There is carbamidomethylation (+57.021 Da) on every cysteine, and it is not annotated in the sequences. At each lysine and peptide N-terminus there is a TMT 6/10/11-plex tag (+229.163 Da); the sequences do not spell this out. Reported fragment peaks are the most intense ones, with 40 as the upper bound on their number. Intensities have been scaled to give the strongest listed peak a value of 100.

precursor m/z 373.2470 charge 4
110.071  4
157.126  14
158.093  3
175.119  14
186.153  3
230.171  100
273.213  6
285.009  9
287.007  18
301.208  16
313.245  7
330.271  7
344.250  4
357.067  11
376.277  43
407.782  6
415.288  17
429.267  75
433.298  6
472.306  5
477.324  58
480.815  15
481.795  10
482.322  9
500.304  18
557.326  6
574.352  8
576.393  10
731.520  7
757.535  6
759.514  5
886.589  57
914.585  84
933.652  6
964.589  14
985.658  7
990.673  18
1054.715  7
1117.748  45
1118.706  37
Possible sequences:
  AAGAGKVTK	0.99
Molecular formula: C58[13C]12H123N14[15N]3O17 | Mass error: -0.5 ppm | Explained intensity: 66% | Bond coverage: 7 of 8 | Precursor neutral mass: 1488.959 Da | Residues whose order the peaks leave open: A2-G3
Ion assignments: 376.277 y1; 477.324 y2; 576.393 y3; 933.652 y4; 990.673 y5; 301.208 b1; 429.267 b3; 500.304 b4; 557.326 b5; 914.585 b6; 273.213 a1; 344.250 a2; 472.306 a4; 886.589 a6; 415.288 internal GK; 230.171 intact tag

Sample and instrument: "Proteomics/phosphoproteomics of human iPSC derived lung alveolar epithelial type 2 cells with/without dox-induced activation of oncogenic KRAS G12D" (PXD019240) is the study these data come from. The sample was prepared from Homo sapiens. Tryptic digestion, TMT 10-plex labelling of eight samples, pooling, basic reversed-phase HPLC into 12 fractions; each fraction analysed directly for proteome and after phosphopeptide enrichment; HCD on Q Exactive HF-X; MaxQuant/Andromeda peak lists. Sample conditions: strain: iPSC line with NKX2-1 GFP and SFTPC tdTomato reporters; material: iPSC-derived alveolar epithelial type 2 cells; genotype: doxycycline-inducible KRAS G12D in AAVS1; extract: whole proteome; tmt mix: doxycycline vs vehicle. Digestion enzyme: trypsin. Note that the instrument was Q Exactive HF-X. Multiply charged fragments may be listed at their singly charged m/z, since the data were charge-deconvoluted.